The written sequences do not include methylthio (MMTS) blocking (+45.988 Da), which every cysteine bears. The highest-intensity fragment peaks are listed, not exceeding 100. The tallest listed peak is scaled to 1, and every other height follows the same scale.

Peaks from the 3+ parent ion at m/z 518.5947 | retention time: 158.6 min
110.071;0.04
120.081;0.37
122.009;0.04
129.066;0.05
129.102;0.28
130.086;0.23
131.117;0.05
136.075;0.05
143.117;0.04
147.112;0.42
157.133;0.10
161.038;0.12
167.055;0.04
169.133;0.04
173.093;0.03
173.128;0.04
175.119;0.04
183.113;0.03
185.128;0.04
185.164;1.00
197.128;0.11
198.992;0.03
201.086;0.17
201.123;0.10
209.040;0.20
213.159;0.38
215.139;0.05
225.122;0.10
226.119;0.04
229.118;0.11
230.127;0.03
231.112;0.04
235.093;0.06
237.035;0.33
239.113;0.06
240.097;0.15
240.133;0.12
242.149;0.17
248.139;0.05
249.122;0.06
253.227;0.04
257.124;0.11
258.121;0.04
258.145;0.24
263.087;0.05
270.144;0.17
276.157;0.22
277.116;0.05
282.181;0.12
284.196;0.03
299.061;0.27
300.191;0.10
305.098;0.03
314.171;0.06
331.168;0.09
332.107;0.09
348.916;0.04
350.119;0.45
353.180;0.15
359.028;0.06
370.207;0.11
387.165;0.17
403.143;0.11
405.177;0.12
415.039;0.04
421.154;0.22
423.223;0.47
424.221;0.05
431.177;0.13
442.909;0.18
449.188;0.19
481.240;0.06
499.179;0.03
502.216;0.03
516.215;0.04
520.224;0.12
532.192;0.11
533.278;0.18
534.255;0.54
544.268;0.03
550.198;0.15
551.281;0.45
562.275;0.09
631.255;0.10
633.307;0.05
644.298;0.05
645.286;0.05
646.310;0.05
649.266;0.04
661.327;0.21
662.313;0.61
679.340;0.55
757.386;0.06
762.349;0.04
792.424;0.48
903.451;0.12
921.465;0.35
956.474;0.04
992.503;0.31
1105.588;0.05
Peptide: VISCLAELQQFEK
Certainty: 0.99
PTMs: only the fixed ones; Chemical formula: C68H112N16O21S2; Explained intensity: 74%; Bonds covered: 11 of 12; From protein: Clathrin heavy chain (CHC1, P22137); Organism: Saccharomyces cerevisiae; Stretches of unproven order: V1-I2
Identified fragments: 185.164: a2; 662.313: y5-17; 679.340: y5; 534.255: y4-17; 792.424: y6; 423.223: y3; 350.119: int(ISC); 551.281: y4; 147.112: y1; 213.159: b2; 120.081: immonium F; 921.465: y7; 237.035: int(SC); 992.503: y8; 129.102: y1-18; 258.145: y2-18; 130.086: y1-17; 421.154: int(SCLA); 276.157: y2; 661.327: y5-18; 209.040: int(SC-28); 449.188: b4; 201.086: int(AE); 387.165: int(QFE-18); 242.149: int(LQ); 431.177: b4-18; 282.181: b3-18; 405.177: int(QFE); 903.451: y7-18; 370.207: int(LQQ); 257.124: int(QQ); 201.123: int(IS); 300.191: b3; 157.133: int(LA-28); 331.168: y5-18(2+); 332.107: int(ISC-18); 562.275: b5; 314.171: int(LAE); 235.093: int(CL-28); 249.122: int(FE-28); 263.087: int(CL); 633.307: b6; 277.116: int(FE); 1105.588: y9; 185.128: int(LA); 762.349: b7; 173.128: int(IS-28); 183.113: int(IS-18); 173.093: int(AE-28)

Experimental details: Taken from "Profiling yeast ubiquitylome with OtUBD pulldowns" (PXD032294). Derived from Saccharomyces cerevisiae. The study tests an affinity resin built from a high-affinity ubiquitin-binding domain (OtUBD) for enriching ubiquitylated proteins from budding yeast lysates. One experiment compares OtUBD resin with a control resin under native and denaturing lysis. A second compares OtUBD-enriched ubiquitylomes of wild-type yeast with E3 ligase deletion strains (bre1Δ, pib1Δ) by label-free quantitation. The sample: material: whole cell lysate, affinity pulldown eluate; medium: YPD; time: mid-exponential phase. Digestion: trypsin. Mass spectrometer: Q Exactive.